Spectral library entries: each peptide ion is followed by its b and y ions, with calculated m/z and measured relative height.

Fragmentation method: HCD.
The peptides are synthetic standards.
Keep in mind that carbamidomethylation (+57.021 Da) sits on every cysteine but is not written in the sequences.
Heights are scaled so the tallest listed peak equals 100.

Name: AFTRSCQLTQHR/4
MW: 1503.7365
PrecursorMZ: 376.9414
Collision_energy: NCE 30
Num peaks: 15
156.593 1 y2++
175.119 33 y1
219.113 6 b2
220.622 1 y3++
271.146 8 y4++
312.178 26 y2
327.688 2 y5++
429.551 12 y10+++
440.236 47 y3
478.574 2 y11+++
541.284 100 y4
593.299 2 y9++
643.823 13 y10++
654.368 25 y5
782.427 1 y6

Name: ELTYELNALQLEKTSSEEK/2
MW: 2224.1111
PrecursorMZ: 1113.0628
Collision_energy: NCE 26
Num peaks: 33
147.113 15 y1
243.134 24 b2
276.155 60 y2
344.182 31 b3
405.198 18 y3
492.230 32 y4
507.245 23 b4
579.262 46 y5
636.288 71 b5
680.310 69 y6
738.881 8 y13++
749.372 32 b6
795.423 42 y14++
808.405 83 y7
859.944 25 y15++
863.415 19 b7
934.452 62 b8
937.447 60 y8
941.476 55 y16++
992.000 100 y17++
1040.010 16 b18++
1047.536 27 b9
1048.542 26 y18++
1050.531 82 y9
1175.594 29 b10
1178.590 91 y10
1288.678 8 b11
1291.674 72 y11
1362.711 42 y12
1417.721 6 b12
1476.754 65 y13
1589.838 24 y14
1718.881 7 y15

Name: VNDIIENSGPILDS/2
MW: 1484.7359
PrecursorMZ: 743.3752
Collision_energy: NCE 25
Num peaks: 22
106.050 7 y1
214.119 16 b2
221.077 79 y2
329.146 94 b3
334.161 52 y3
442.230 100 b4
447.245 2 y4
544.298 32 y5
555.314 57 b5
601.319 30 y6
684.356 34 b6
688.351 25 y7
798.399 16 b7
802.394 35 y8
885.431 19 b8
931.437 41 y9
942.453 30 b9
1039.505 9 b10
1044.521 25 y10
1152.589 50 b11
1157.605 3 y11
1265.674 14 b12

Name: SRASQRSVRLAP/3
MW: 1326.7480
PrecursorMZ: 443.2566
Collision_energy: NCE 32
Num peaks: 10
116.071 100 y1
187.108 17 y2
244.140 6 b2
343.688 15 b6++
436.738 12 b8++
507.296 17 y9++
530.268 7 b5
542.815 86 y10++
555.361 10 y5
642.393 21 y6

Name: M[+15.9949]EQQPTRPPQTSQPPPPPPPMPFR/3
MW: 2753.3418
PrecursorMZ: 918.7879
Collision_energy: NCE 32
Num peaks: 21
175.119 25 y1
277.085 13 b2
372.697 15 y6++
405.144 15 b3
421.223 55 y7++
469.749 57 y8++
518.276 89 y9++
533.202 17 b4
566.802 47 y10++
615.329 100 y11++
744.386 12 y6
763.357 14 b13++
811.883 15 b14++
841.439 41 y7
887.404 38 b7
938.492 51 y8
1035.544 83 y9
1111.581 33 y20++
1132.597 75 y10
1229.650 68 y11
1525.706 38 b13

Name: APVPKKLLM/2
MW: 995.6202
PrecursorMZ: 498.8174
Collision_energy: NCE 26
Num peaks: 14
150.058 19 y1
169.097 39 b2
263.142 8 y2
268.166 33 b3
365.238 9 y6++
414.772 12 y7++
424.292 11 b8++
463.299 37 y8++
504.321 3 y4
621.408 3 b6
729.469 100 y6
734.492 7 b7
828.538 18 y7
847.576 6 b8

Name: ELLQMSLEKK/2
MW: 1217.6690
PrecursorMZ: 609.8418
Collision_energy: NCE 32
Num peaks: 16
147.113 19 y1
243.134 75 b2
275.208 39 y2
356.218 8 b3
404.250 13 y3
432.236 11 y7++
484.277 6 b4
488.778 42 y8++
517.334 11 y4
545.320 13 y9++
604.366 51 y5
615.317 1 b5
702.349 4 b6
735.407 100 y6
863.466 68 y7
976.550 72 y8

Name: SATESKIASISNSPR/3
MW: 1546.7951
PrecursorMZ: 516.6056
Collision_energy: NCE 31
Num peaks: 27
159.076 33 b2
175.119 7 y1
260.124 5 b3
272.172 7 y2
280.643 3 y5++
337.185 4 y6++
359.204 15 y3
380.701 1 y7++
389.167 2 b4
416.220 2 y8++
473.247 32 y4
476.199 2 b5
536.809 7 y10++
560.279 100 y5
580.325 21 y11++
604.294 5 b6
644.846 10 y12++
673.363 15 y6
687.349 3 b14++
695.370 55 y13++
717.378 11 b7
730.889 4 y14++
760.395 28 y7
788.415 6 b8
831.432 29 y8
875.447 9 b9
944.516 15 y9

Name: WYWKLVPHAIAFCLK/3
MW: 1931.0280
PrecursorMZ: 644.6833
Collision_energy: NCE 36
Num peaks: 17
147.113 47 y1
260.197 21 y2
350.150 33 b2
420.228 29 y3
480.260 26 y8++
528.787 36 y9++
555.798 8 b8++
567.296 30 y4
591.316 18 b9++
638.333 53 y5
698.910 7 y12++
751.417 40 y6
822.454 67 y7
876.477 16 b6
959.513 19 y8
1056.566 100 y9
1268.718 9 y11